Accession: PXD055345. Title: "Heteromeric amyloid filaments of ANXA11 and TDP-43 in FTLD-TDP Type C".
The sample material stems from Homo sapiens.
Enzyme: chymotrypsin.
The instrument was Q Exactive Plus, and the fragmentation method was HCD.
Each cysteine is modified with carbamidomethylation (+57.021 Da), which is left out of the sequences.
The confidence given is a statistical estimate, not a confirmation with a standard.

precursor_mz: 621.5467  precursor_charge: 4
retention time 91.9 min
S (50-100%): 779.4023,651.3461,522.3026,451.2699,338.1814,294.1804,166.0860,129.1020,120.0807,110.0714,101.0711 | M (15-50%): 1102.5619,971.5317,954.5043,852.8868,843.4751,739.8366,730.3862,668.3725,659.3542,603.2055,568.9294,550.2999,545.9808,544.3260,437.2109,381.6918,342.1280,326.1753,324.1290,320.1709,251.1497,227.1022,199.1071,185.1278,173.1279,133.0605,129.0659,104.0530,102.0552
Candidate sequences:
1) SIHLAEQPEDCTMQLADHIKF, 99%
Chemical formula: C107H167N29O35S2 | Monoisotopic mass: 2482.1621 Da | Mass error: -1.8 ppm | Cleavages seen: 14 of 20
Fragment annotation: Q immonium at 101.0711; E immonium at 102.0552; M immonium at 104.0530; H immonium at 110.0714; F immonium at 120.0807; y1 at 166.0860; a2 at 173.1279; int(LA) at 185.1278; int(PE-CO) at 199.1071; int(PE) at 227.1022; int(IH) at 251.1497; y2 at 294.1804; b3-H2O at 320.1709; int(ADH) at 324.1290; b6²⁺ at 326.1753; b3 at 338.1814; int(PED) at 342.1280; b7-NH3²⁺ at 381.6918; int(LADH) at 437.2109; b4 at 451.2699; b5 at 522.3026; y4 at 544.3260; y14³⁺ at 568.9294; int(PEDCT) at 603.2055; b6 at 651.3461; y5 at 659.3542; y6 at 730.3862; y12²⁺ at 739.8366; b7 at 779.4023; y7 at 843.4751; y14²⁺ at 852.8868; y8-NH3 at 954.5043; y8 at 971.5317; y9 at 1102.5619